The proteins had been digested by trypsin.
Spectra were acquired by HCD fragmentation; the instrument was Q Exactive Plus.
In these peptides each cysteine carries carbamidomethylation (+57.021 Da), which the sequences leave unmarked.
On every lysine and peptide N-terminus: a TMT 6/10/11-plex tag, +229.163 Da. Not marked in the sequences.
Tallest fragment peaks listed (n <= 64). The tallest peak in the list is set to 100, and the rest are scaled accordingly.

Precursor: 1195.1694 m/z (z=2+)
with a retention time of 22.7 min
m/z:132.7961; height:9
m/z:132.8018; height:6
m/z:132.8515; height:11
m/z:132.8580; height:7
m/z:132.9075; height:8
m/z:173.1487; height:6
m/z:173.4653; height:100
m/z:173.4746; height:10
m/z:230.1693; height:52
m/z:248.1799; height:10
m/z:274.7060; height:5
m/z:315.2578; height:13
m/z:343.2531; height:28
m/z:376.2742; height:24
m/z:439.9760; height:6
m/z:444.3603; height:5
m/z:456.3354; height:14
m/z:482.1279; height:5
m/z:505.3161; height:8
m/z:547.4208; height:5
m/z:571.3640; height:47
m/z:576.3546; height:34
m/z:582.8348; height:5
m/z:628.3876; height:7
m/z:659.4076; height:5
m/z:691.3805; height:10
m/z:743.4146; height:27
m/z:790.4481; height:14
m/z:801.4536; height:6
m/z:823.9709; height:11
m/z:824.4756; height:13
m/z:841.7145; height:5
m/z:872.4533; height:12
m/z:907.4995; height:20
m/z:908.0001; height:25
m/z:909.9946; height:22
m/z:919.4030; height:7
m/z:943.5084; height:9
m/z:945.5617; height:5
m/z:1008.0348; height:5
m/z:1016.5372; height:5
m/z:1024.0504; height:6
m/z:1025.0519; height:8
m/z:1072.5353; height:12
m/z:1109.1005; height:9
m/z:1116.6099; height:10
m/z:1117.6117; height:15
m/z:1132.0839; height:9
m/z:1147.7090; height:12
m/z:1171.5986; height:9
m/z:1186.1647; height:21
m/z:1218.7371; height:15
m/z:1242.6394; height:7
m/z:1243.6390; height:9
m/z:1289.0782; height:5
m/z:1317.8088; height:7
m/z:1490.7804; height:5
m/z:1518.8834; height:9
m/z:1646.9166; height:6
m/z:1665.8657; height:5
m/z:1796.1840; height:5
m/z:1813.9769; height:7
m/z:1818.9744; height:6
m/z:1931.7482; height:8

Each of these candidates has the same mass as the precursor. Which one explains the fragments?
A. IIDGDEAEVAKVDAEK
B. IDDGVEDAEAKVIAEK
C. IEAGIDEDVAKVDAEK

A, IIDGDEAEVAKVDAEK. The b and y ion matches total 25 for A, 7 for B and 16 for C.

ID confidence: 99%
Interpreted peaks:
mz,ion
376.2742,y1
505.3161,y2
576.3546,y3
691.3805,y4
790.4481,y5
1147.7090,y6
1218.7371,y7
1317.8088,y8
659.4076,y8 2+
1646.9166,y11
823.9709,y11 2+
1818.9744,y13
909.9946,y13 2+
1024.0504,y15 2+
343.2531,b1
456.3354,b2
571.3640,b3
628.3876,b4
743.4146,b5
872.4533,b6
1072.5353,b8
1171.5986,b9
1242.6394,b10
1813.9769,b13
907.4995,b13 2+
315.2578,a1
1186.1647,prec-H2O 2+
230.1693,tag ion
824.4756,y11 2+ iso1
908.0001,b13 2+ iso1
1243.6390,b10 iso1